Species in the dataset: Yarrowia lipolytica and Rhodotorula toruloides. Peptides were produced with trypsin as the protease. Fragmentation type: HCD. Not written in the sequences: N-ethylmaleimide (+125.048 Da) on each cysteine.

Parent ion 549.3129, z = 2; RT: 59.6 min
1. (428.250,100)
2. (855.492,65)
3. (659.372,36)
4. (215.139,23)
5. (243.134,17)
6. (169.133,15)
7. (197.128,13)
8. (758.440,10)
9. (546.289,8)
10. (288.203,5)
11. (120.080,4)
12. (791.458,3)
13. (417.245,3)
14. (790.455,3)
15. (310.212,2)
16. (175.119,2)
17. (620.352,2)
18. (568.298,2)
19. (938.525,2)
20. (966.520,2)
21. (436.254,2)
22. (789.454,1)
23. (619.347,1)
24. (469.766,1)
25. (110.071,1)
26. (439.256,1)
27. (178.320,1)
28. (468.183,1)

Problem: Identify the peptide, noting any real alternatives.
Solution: LEPVLEEIR
Est. probability: 99%
Close rivals: none in contention

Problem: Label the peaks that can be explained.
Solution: PV-CO internal = 169.133; y1 = 175.119; PV internal = 197.128; a2 = 215.139; b2 = 243.134; y2 = 288.203; PVL internal = 310.212; y3 = 417.245; y7++ = 428.250; b4 = 439.256; y4 = 546.289; PVLEE internal = 568.298; y5 = 659.372; y6 = 758.440; y7 = 855.492; y8-H2O = 966.520

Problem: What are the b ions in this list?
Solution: b2 and b4.

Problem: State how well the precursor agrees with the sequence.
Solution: Calc. m/z 549.3137, error -1.4 ppm.

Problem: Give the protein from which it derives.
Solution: Dynein heavy chain, cytoplasmic (Rt10032_c07g3378, A0A511KG57, Rhodotorula toruloides), residues 1374 to 1382 (other genes whose proteins hold it: 2).